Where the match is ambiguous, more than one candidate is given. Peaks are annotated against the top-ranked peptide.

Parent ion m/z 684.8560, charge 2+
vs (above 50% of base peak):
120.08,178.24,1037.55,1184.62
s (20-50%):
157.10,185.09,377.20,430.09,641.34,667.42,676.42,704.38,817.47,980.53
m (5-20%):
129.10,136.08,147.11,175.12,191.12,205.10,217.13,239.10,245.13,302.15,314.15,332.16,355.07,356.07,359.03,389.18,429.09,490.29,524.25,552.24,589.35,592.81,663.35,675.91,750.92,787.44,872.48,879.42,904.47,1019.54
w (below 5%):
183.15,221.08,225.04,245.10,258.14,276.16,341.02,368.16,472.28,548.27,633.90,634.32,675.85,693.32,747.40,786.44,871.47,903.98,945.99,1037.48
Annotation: {"1037.55": "y9", "1184.62": "y10", "120.08": "immonium F", "817.47": "y7", "157.10": "a2", "980.53": "y8", "641.34": "y11++", "185.09": "b2", "704.38": "y6", "377.20": "y3", "332.16": "b3", "217.13": "int. PF-CO", "136.08": "immonium Y", "314.15": "b3-H2O", "589.35": "y5", "389.18": "b4", "490.29": "y4", "524.25": "a5", "245.13": "int. PF", "147.11": "y1", "129.10": "y1-H2O", "302.15": "int. PFG", "552.24": "b5", "879.42": "b8", "205.10": "int. FG", "592.81": "y10++", "1019.54": "y9-H2O", "258.14": "y2-H2O", "368.16": "int. FGY", "675.85": "p-H2O++", "276.16": "y2", "472.28": "y4-H2O", "693.32": "int. PFGYLD"}
ID: SPFGYLDVLTEK
Chance of being right: 0.99
Mods: none
Elemental formula: C64H97N13O20
Monoisotopic mass: 1367.6973 Da
Precursor mass error: +0.1 ppm
Explained intensity: 67%
Protein: Cystic fibrosis transmembrane conductance regulator (CFTR, P13569)
Position in protein: 573-584
Species: Homo sapiens
Peptide ends: one end was not made by the enzyme
Order not fixed by the main ion series: none

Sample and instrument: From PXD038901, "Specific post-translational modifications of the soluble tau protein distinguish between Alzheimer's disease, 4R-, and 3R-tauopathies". The sample under study is from Homo sapiens. Conditions of this sample: material: post mortem brain cortex. Peptides were generated by digestion with trypsin. Spectra were acquired by HCD fragmentation; the instrument was Orbitrap Fusion Lumos.